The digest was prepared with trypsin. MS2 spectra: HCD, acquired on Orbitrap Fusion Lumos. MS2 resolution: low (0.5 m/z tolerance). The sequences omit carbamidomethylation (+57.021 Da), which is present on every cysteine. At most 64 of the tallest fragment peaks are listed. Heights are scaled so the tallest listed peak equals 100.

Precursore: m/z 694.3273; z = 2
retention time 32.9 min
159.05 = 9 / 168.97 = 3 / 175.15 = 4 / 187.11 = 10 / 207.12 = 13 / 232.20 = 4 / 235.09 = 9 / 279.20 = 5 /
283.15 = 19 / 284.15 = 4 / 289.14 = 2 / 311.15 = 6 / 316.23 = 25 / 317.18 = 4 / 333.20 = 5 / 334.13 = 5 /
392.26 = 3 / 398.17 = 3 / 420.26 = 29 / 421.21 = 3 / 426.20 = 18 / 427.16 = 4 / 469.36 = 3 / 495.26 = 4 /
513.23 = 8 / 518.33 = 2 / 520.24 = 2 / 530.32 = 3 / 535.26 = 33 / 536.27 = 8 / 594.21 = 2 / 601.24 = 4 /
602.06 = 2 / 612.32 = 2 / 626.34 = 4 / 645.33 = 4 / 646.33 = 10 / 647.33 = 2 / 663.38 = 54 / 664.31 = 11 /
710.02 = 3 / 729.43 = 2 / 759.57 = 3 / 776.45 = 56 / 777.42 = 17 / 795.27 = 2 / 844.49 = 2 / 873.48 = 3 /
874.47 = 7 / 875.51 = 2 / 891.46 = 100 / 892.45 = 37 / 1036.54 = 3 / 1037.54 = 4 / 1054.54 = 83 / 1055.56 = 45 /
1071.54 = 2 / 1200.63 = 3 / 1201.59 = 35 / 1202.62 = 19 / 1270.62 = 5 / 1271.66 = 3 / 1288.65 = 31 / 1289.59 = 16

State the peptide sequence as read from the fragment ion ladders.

The precursor is at m/z 694.3273, its charge is 2+, and its neutral mass is 1386.640 Da.

y series, C-terminal residue first, counted from water plus a proton (19.018):
y1 175.15: +156.13 = R
y2 232.20: +57.05 = G
y3 333.20: +101.00 = T
y4 420.26: +87.06 = S
y5 535.26: +115.00 = D
y6 663.38: +128.12 = K/Q
y7 776.45: +113.07 = L/I
y8 891.46: +115.01 = D
y9 1054.54: +163.08 = Y
y10 1201.59: +147.05 = F
y11 1288.65: +87.06 = S
The last y ion falls 99.00 short of MH+, which corresponds to V

b series, N-terminal residue first, counted from a proton (1.007):
b? 187.11: +186.10 = a gap that fits W, or A + D, or E + G, or S + V (order open)
b? 334.13: +147.02 = F
b? 612.32: +278.19 = a gap that fits D + Y, or F + M, or M + M(+15.99) (order open)

Spectrum assigned to VSFYDLQDSTGR (calc. 1386.642 Da). The steps do not tell L from I or K from Q, so the letters chosen there are not shown by the ladders.

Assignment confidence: firm
Fragment assignments:
175.15  y1
232.20  y2
333.20  y3
420.26  y4
535.26  y5
663.38  y6
776.45  y7
891.46  y8
1054.54  y9
1201.59  y10
1288.65  y11
187.11  b2
334.13  b3
612.32  b5
518.33  y5-NH3
645.33  y6-H2O
646.33  y6-NH3
873.48  y8-H2O
874.47  y8-NH3
1036.54  y9-H2O
1270.62  y11-H2O
594.21  b5-H2O
159.05  a2
469.36  a4
316.23  b3-H2O or y3-NH3
421.21  y4 13C
536.27  y5 13C
647.33  y6-NH3 13C
664.31  y6 13C
777.42  y7 13C
875.51  y8-NH3 13C
892.45  y8 13C
1202.62  y10 13C
1289.59  y11 13C